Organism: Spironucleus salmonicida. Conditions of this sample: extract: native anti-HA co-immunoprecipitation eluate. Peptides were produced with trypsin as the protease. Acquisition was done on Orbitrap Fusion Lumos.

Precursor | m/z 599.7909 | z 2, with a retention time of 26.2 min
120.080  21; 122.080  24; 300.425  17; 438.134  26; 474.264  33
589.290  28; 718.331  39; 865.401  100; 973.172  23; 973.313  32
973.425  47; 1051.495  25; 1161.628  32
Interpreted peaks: 865.40 is y7+, 718.33 is y6+, 474.26 is y4+, 589.29 is y5+, 1051.50 is y9+, 120.08 is imm(F)
Likeliest peptide: FSVFEDTPTR
Certainty: 99%
PTMs: none; Calculated monoisotopic mass: 1197.5666 Da; Error: +0.5 ppm; Bonds covered: 5 of 9; From protein: Alanine--tRNA ligase (SS50377_12389, V6LRW9); Residues: 829-838